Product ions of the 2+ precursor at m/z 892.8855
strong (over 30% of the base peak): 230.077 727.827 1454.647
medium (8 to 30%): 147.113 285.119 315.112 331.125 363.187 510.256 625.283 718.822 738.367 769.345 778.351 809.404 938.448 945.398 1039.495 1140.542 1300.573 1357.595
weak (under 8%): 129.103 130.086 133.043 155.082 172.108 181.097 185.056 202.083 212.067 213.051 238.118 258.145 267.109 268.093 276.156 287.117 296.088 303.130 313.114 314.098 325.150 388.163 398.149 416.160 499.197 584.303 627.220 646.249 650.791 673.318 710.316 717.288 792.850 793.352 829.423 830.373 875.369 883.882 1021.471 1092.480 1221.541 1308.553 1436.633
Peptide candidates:
* DNTPGC(cam)TTEAIDFSEK (0.99)
Modifications: carbamidomethylation on C6; Calculated mass: 1783.7571 Da; Bond coverage: 14 of 15; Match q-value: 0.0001; Source protein: thioredoxin-dependent peroxiredoxin (bcp, P72697); Taxon: Synechocystis sp.; Measured neutral mass: 1783.756 Da; Stretches of unproven order: D1-N2
What each peak is: 147.11 -> y1, 276.16 -> y2, 363.19 -> y3, 510.26 -> y4, 625.28 -> y5, 738.37 -> y6, 809.40 -> y7, 938.45 -> y8, 1039.50 -> y9, 1140.54 -> y10, 1300.57 -> y11, 650.79 -> y11++, 1357.60 -> y12, 1454.65 -> y13, 727.83 -> y13++, 778.35 -> y14++, 230.08 -> b2, 331.13 -> b3, 129.10 -> y1-H2O, 130.09 -> y1-NH3, 258.15 -> y2-H2O, 1436.63 -> y13-H2O, 718.82 -> y13-H2O++, 769.35 -> y14-H2O++, 212.07 -> b2-H2O, 213.05 -> b2-NH3, 313.11 -> b3-H2O, 314.10 -> b3-NH3, 627.22 -> b6-H2O, 202.08 -> a2, 303.13 -> a3, 883.88 -> prec-H2O++, 155.08 -> int PG, 315.11 -> int PGC(cam), 416.16 -> int TPGC(cam), 646.25 -> int PGC(cam)TTE, 133.04 -> imm(C(cam))

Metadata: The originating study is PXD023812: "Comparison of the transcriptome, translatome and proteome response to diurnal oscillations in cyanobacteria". The material is from Synechocystis sp. PCC 6803 substr. GT-I. Proteolysis was carried out with trypsin. How were the spectra acquired? On Q Exactive HF, using HCD.